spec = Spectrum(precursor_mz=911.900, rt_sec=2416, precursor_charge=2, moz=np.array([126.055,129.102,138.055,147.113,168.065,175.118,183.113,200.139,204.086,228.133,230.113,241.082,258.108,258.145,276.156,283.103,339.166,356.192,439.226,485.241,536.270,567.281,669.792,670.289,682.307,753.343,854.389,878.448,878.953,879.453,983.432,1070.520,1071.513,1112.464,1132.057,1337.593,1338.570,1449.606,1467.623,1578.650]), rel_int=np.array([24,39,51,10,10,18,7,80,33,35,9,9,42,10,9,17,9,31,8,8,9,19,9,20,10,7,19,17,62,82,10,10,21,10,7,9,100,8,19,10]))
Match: NIQEPEEETAN[Deamidated]QEYK (0.95)
Chemical formula: C76H115N19O33 | Share of listed intensity explained: 54% | Bond coverage: 11 of 14 | From protein: Palladin (PALLD, Q8WX93) | Protein positions: 946-960 | Taxon: Homo sapiens | Precursor neutral mass: 1821.785 Da | Residues whose order the peaks leave open: N1-I2, P5-E6, E13-Y14
Annotation:
- 1338.57: y11
- 200.14: a2
- 258.11: int. QE
- 129.10: y1-18
- 228.13: b2
- 356.19: b3
- 1467.62: y12
- 854.39: y7
- 567.28: y4
- 147.11: y1
- 1578.65: y13-17
- 1112.46: y9
- 983.43: y8
- 682.31: y5
- 669.79: y11^2+
- 230.11: int. QE-28
- 339.17: b3-17
- 439.23: y3
- 1449.61: y12-18
- 485.24: b4
- 753.34: y6

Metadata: Sample from Homo sapiens. Conditions of this sample: material: saphenous vein tissue; clinical group: varicose vein; extract: 4 M guanidine hydrochloride extract. MS2 fragmentation method: HCD.